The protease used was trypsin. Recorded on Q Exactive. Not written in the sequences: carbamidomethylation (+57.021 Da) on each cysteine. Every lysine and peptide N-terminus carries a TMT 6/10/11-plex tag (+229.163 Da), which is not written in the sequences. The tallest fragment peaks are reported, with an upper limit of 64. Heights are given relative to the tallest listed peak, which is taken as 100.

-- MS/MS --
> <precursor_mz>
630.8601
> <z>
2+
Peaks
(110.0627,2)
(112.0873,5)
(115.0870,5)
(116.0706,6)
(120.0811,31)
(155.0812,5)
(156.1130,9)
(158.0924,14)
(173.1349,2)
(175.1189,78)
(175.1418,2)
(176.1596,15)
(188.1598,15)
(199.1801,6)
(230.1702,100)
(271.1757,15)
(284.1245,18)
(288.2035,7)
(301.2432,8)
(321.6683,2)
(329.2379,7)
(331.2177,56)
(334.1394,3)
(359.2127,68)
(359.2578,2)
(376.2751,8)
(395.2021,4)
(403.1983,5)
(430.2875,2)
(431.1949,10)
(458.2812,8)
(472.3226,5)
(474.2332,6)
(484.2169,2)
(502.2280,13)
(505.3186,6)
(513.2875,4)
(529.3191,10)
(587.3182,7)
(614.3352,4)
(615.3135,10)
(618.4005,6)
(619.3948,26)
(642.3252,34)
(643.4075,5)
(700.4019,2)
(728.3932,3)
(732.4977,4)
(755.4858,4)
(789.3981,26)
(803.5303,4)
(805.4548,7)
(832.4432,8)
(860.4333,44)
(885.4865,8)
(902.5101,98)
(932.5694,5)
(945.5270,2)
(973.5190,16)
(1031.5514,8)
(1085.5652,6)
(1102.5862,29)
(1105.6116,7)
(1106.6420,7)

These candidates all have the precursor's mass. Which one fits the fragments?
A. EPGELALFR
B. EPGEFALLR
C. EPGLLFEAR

Chosen: B (EPGEFALLR). b and y ions matched to peaks: 7 for A, 12 for B and 5 for C.

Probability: 99%
What each peak is:
ion	m/z
imm(R-NH3)	112.0873
imm(F)	120.0811
internal-PG	155.0812
y1-NH3	158.0924
y1	175.1189
whole tag	230.1702
y2-NH3	271.1757
internal-PGE	284.1245
y2	288.2035
a1	331.2177
internal-GEF	334.1394
b1	359.2127
internal-PGEF	431.1949
y4	472.3226
internal-PGEFA	502.2280
b3	513.2875
a4	614.3352
internal-PGEFAL	615.3135
y5	619.3948
b4	642.3252
b5	789.3981
y7	805.4548
a6	832.4432
b6	860.4333
y8-NH3	885.4865
y8	902.5101
a7	945.5270
b7	973.5190